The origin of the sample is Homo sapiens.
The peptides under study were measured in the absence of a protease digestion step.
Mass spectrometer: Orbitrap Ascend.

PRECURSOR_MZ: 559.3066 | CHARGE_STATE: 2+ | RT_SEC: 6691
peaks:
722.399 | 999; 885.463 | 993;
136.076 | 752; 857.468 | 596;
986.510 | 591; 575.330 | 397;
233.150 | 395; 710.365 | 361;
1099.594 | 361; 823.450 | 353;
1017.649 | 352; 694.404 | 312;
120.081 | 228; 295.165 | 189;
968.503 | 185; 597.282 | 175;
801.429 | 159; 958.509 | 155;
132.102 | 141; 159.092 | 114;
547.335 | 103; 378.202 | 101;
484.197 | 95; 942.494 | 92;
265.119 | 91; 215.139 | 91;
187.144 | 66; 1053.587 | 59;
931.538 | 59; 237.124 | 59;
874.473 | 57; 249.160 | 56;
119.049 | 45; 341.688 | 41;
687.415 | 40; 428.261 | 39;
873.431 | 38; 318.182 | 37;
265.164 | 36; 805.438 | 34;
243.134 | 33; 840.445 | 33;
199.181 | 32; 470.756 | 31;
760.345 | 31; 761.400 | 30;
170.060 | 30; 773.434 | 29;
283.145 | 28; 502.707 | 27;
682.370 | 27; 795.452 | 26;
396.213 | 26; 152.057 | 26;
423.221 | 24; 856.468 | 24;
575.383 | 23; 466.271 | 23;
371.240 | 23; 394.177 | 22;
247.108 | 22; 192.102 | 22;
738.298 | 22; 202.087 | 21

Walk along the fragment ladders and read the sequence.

The precursor sits at m/z 559.3066 with charge 2+, so the neutral mass is 1116.599 Da.

Stepping through the y ions from the C-terminus, beginning from water plus a proton (19.018):
y1 132.102: +113.084 = L/I
y2 233.150: +101.048 = T
y3 396.213: +163.063 = Y
From the last y ion up to MH+: 721.39 = a gap (residues unknown)

With a proton (1.007) as the starting point, the b ladder from the N-terminus reads:
b? 371.240: +370.233 = a gap (residues unknown)
b? 428.261: +57.021 = G
b? 575.330: +147.069 = F
b? 722.399: +147.069 = F
b? 885.463: +163.064 = Y
b? 986.510: +101.047 = T
What remains between the final b ion and the whole peptide (MH+, less water)? 113.09 = L/I

Reading, N- to C-terminus: [370.233]GFFYTL (unresolved stretches are given as masses). L stands for leucine or isoleucine, which have the same mass.

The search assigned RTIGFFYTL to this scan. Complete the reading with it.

Gap 370.233 -> RTI (370.233)
Calculated mass 1116.597 Da; observed 1116.599 Da.

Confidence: 99%
Peak labels:
immonium F	120.08
y(1)	132.10
immonium Y	136.08
y(2)-H2O	215.14
y(2)	233.15
internal YT-CO	237.12
internal YT-H2O	247.11
internal YT	265.12
internal IGF	318.18
b(3)	371.24
y(3)-H2O	378.20
y(3)	396.21
b(4)	428.26
a(5)	547.34
b(5)	575.33
a(6)	694.40
b(6)	722.40
a(7)	857.47
b(7)	885.46
a(8)	958.51
b(8)-H2O	968.50
b(8)	986.51